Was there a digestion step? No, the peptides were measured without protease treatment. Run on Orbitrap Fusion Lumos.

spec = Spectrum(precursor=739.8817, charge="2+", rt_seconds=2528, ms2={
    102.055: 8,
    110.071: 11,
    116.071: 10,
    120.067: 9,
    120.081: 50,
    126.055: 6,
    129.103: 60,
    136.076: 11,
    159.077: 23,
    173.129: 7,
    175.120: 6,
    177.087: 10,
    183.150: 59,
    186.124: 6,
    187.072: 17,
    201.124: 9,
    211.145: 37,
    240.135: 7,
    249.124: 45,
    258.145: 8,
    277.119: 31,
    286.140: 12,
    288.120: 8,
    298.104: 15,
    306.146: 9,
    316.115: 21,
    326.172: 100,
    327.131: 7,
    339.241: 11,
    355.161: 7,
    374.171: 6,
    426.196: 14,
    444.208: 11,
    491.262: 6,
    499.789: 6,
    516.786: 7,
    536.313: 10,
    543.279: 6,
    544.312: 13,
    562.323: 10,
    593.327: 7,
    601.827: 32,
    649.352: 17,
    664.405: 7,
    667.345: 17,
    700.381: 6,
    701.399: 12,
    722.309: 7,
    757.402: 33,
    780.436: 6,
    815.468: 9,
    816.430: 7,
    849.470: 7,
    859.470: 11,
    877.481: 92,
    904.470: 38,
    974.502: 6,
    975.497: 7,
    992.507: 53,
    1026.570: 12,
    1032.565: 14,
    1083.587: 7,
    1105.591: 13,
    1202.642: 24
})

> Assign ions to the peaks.
  120.067 y1 +T
  177.087 y2 +G
  667.345 y7
  877.481 y9 +PL
  992.507 y10 +D
  1105.591 y11 +L
  1202.642 y12 +P
  601.827 y12(2+)
  277.119 b2 +FE
  374.171 b3 +P
  102.055 y1-H2O
  159.077 y2-H2O
  306.146 y3-H2O
  859.470 y9-H2O
  974.502 y10-H2O
  249.124 a2
  326.172 int(PLD)
  339.241 int(PLK)
  536.313 int(PLDPL)
  664.405 int(PLDPLK)
  120.081 F immonium
  975.497 y10-H2O isotope

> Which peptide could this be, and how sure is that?
FEPLDPLKGGTFGT - confident, 99%

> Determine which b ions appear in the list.
b2 and b3.

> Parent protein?
Neuropeptide PDF (A0A2U9PFS5), residues 87 to 100; it is shared, with other genes numbering 1.

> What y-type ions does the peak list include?
y1, y2, y7, y9, y10, y11 and y12.

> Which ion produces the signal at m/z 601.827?
The peak at m/z 601.827 comes from y12(2+), that is, the last 12 residues (PLDPLKGGTFGT), charge 2+.